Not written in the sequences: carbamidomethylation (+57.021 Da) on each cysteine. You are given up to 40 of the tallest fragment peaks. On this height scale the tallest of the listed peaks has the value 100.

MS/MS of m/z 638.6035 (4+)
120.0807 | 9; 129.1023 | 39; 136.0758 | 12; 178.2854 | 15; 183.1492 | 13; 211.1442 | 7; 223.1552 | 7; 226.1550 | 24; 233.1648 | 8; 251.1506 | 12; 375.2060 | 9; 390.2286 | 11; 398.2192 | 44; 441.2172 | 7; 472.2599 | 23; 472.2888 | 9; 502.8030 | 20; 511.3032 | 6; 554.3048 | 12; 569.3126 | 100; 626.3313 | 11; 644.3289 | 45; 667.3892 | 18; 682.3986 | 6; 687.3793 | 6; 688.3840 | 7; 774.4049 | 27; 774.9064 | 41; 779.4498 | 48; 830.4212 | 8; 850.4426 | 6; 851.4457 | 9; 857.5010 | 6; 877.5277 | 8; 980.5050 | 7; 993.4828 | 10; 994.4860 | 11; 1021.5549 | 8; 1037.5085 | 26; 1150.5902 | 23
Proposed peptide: LFHIDFGYILGRDPKPLPPPMK
Est. probability: 99%
Modified residues: none
Chemical formula: C123H187N29O28S
Theoretical neutral mass: 2550.3821 Da
Explained intensity: 70%
Cleavages seen: 11 of 21
Neutral mass: 2550.385 Da
Ions assigned:
120.0807 | 9 = Imm-F; 129.1023 | 39 = y1-H2O; 136.0758 | 12 = Imm-Y; 178.2854 | 15 = unknown; 183.1492 | 13 = PL-CO internal; 211.1442 | 7 = PL internal; 223.1552 | 7 = HI-CO internal; 226.1550 | 24 = PK internal; 233.1648 | 8 = a2; 251.1506 | 12 = HI internal; 375.2060 | 9 = y3; 390.2286 | 11 = y7++; 398.2192 | 44 = b3; 441.2172 | 7 = unknown; 472.2599 | 23 = y4; 472.2888 | 9 = unknown; 502.8030 | 20 = y9++; 511.3032 | 6 = b4; 554.3048 | 12 = unknown; 569.3126 | 100 = y5; 626.3313 | 11 = b5; 644.3289 | 45 = unknown; 667.3892 | 18 = unknown; 682.3986 | 6 = y6; 687.3793 | 6 = unknown; 688.3840 | 7 = unknown; 774.4049 | 27 = b13++; 774.9064 | 41 = b13++ isotope; 779.4498 | 48 = y7; 830.4212 | 8 = b7; 850.4426 | 6 = unknown; 851.4457 | 9 = unknown; 857.5010 | 6 = unknown; 877.5277 | 8 = unknown; 980.5050 | 7 = unknown; 993.4828 | 10 = b8; 994.4860 | 11 = b8 isotope; 1021.5549 | 8 = unknown; 1037.5085 | 26 = unknown; 1150.5902 | 23 = unknown

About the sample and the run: The specimen is from Homo sapiens. The sample: material: SDS-PAGE gel band of crosslinked product (~126 kDa); treatment: crosslinking with Rab5a(Q79L)-GTP carrying BrCO6K at position 84; crosslinking partner: VPS34 alone. Protein cleavage by trypsin. Instrument = Orbitrap Fusion Lumos.